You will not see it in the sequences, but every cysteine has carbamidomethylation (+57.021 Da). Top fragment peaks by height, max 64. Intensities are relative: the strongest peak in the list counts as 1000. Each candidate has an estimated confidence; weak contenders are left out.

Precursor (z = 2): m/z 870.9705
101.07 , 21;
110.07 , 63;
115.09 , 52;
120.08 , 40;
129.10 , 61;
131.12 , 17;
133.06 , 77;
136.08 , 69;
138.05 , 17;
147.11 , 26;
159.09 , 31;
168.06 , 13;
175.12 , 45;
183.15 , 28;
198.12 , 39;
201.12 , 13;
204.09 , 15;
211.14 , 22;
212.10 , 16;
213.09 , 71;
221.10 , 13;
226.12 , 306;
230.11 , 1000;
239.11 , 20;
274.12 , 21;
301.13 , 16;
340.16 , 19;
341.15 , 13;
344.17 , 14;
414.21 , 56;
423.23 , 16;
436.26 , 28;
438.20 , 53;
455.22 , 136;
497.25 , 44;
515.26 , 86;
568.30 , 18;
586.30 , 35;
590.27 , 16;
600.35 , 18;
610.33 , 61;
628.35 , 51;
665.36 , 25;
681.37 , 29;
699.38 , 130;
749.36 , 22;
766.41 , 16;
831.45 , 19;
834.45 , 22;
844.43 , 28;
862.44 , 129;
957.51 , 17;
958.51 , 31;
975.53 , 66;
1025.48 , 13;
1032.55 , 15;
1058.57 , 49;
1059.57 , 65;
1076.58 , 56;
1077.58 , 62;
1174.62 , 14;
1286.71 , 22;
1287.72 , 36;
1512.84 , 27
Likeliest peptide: IYHTIAYLTPLPQPN (confidence 99%)
Chemical formula: C83H125N19O22; Intensity explained: 82%; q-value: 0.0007; From protein: Microsomal glutathione S-transferase 1 (Mgst1, Q91VS7); Protein positions: 115-129; Observed mass: 1739.926 Da; Specificity: one end was not made by the enzyme; Order not fixed by the main ion series: I1-H3, P10-L11, P12-Q13
Fragment matches: 101.07 is imm. Q, 110.07 is imm. H, 133.06 is y1, 136.08 is imm. Y, 183.15 is internal PL-CO, 198.12 is internal PQ-CO, 211.14 is internal PL, 212.10 is y2-H2O, 213.09 is y2-NH3, 221.10 is internal HT-H2O, 226.12 is internal PQ, 230.11 is y2, 239.11 is internal HT, 301.13 is internal YH, 340.16 is y3-H2O, 341.15 is y3-NH3, 414.21 is b3, 423.23 is internal HTIA, 436.26 is internal PLPQ, 438.20 is y4-NH3, 455.22 is y4, 497.25 is b4-H2O, 515.26 is b4, 600.35 is a5, 610.33 is b5-H2O, 628.35 is b5, 665.36 is y6, 681.37 is b6-H2O, 699.38 is b6, 766.41 is y7, 834.45 is a7, 844.43 is b7-H2O, 862.44 is b7, 957.51 is b8-H2O, 975.53 is b8, 1058.57 is b9-H2O, 1076.58 is b9, 1077.58 is b9 iso1, 1286.71 is b11

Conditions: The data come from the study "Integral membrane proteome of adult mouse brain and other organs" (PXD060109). The sample under study is from Mus musculus. Experimental condition: genotype: wild type; material: lung; extract: integral membrane fraction (carbonate-extracted); time: adult. Protease: trypsin.